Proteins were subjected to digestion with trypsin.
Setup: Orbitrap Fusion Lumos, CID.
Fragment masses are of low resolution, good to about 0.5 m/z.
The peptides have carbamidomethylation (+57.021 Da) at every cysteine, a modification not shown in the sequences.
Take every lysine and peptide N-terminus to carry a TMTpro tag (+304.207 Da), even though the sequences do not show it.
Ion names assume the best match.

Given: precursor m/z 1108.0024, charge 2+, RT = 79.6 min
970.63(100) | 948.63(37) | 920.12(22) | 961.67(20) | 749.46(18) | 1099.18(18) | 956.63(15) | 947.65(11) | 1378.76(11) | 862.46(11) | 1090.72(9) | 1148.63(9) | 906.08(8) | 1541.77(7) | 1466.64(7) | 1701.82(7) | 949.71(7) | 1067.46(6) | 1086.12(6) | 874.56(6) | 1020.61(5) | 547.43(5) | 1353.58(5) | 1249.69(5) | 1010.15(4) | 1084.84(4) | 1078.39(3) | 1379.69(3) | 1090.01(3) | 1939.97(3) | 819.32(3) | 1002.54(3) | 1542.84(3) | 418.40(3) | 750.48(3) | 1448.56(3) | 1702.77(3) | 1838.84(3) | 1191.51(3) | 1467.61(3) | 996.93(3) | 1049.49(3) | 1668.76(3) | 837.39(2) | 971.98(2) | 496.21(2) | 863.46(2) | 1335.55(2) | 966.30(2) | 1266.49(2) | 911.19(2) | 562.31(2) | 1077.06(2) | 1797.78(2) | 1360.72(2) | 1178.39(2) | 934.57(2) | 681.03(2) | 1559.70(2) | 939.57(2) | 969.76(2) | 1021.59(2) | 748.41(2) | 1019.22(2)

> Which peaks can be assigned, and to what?
837.39 y6 | 966.30 y7 | 1067.46 y8 | 1266.49 y10 | 1353.58 y11 | 1466.64 y12 | 1668.76 y14 | 1797.78 y15 | 418.40 b1 | 547.43 b2 | 749.46 b4 | 862.46 b5 | 1020.61 b7 | 1148.63 b8 | 1249.69 b9 | 1378.76 b10 | 1541.77 b11 | 1701.82 b12 | 1838.84 b13 | 920.12 b13^2+ | 1939.97 b14 | 970.63 b14^2+ | 496.21 y4-H2O | 819.32 y6-H2O | 1049.49 y8-H2O | 1335.55 y11-H2O | 1448.56 y12-H2O | 1002.54 b7-H2O | 1360.72 b10-H2O | 961.67 b14-H2O^2+ | 1099.18 precursor-H2O^2+ | 750.48 b4 isotope | 863.46 b5 isotope | 1021.59 b7 isotope | 1379.69 b10 isotope | 1467.61 y12 isotope | 1542.84 b11 isotope | 1702.77 b12 isotope

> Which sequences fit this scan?
LESDISAQTEYCHTPC, probability 0.99

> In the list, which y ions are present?
y6, y7, y8, y10, y11, y12, y14 and y15.